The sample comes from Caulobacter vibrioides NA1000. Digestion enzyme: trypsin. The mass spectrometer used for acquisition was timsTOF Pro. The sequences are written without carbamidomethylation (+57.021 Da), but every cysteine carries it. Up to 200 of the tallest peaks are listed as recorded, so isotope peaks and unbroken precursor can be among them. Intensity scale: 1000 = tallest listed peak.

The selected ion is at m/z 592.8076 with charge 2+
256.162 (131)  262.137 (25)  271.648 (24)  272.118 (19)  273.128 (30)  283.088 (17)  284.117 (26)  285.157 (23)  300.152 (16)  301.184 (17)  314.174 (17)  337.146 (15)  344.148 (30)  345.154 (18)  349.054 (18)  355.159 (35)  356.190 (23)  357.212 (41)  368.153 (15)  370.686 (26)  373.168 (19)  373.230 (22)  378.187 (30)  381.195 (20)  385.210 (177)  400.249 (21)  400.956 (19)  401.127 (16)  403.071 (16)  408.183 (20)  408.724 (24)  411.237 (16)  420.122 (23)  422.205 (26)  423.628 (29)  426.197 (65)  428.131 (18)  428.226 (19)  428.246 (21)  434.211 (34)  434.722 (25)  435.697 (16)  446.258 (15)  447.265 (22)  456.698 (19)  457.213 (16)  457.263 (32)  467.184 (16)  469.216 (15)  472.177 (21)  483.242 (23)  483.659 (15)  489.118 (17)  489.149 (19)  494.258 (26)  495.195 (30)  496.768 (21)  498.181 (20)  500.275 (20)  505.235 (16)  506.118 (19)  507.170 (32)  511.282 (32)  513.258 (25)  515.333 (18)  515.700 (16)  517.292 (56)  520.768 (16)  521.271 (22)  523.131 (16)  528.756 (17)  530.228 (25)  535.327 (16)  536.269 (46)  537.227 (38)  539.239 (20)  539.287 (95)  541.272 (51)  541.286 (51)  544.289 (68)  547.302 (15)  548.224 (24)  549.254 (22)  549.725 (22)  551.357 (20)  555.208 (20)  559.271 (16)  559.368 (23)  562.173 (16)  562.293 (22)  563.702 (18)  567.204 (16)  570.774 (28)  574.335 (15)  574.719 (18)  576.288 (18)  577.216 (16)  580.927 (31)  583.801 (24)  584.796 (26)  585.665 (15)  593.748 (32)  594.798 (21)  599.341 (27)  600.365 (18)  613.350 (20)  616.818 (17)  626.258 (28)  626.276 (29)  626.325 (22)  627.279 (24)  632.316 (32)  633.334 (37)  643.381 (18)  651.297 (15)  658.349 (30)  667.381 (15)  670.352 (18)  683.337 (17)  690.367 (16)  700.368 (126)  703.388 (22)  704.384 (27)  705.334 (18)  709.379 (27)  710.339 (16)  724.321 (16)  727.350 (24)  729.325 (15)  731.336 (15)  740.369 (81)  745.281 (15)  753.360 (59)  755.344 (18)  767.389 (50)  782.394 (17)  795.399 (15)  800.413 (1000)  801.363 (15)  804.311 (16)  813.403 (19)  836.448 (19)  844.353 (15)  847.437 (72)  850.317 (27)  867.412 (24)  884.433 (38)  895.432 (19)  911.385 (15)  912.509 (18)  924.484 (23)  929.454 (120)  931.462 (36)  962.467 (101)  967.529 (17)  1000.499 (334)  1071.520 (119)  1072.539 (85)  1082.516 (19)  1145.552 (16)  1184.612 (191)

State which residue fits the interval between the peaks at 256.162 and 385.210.
Observed 129.048, residue mass 129.043, matched to glutamate (E).

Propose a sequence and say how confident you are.
  LAAEPADAALKD (0.99)

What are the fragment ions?
256.162: b3, 262.137: y2, 355.159: PADA internal, 357.212: y3-H2O, 385.210: b4, 426.197: PADAA internal, 428.246: y4-H2O, 446.258: y4, 500.275: y5-NH3, 517.292: y5, 536.269: y11²⁺, 583.801: prec-H2O²⁺, 632.316: y6, 782.394: y8-H2O, 800.413: y8, 929.454: y9, 1000.499: y10, 1071.520: y11, 1184.612: prec

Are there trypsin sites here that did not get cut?
Cleavage did not occur after K11; the total is 1.

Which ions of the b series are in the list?
b3 and b4.

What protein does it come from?
Fructose-1,6-bisphosphatase class 1 (fbp, Q9A8G9), residues 22 to 33.

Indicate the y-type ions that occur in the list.
y2, y4, y5, y6, y8, y9, y10 and y11.